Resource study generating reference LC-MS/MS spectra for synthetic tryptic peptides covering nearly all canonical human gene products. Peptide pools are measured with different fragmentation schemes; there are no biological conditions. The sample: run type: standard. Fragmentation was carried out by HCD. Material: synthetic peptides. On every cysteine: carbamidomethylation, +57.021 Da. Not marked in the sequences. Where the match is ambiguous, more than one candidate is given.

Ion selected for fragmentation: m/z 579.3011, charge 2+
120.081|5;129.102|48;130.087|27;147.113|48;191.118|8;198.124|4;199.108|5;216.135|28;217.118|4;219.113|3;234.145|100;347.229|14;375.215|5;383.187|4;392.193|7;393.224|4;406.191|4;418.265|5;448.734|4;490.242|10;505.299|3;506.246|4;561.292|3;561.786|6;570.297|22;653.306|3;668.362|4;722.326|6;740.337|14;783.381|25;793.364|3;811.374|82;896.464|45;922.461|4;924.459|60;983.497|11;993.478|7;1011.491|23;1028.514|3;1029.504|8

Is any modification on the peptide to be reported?
None to report.

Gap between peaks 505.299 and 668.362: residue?
The match is tyrosine (Y): gap 163.063, residue mass 163.063.

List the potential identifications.
AFRDYSALSK
Probability correct: 0.99

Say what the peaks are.
y1 +K	147.113
y2 +S	234.145
y3 +L	347.229
y4 +A	418.265
y5 +S	505.299
y6 +Y	668.362
b2 +AF	219.113
b3 +R	375.215
b4 +D	490.242
b5 +Y	653.306
b6 +S	740.337
b7 +A	811.374
b7++	406.191
b8 +L	924.459
b9 +S	1011.491
b9++	506.246
y1-H2O	129.102
y1-NH3	130.087
y2-H2O	216.135
y2-NH3	217.118
y8-NH3	922.461
b6-H2O	722.326
b7-H2O	793.364
b9-H2O	993.478
a2	191.118
a7	783.381
a8	896.464
a9	983.497
precursor-H2O++	570.297
immonium F	120.081

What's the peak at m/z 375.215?
The peak at m/z 375.215 is b3: the first 3 residues (AFR), charge 1+.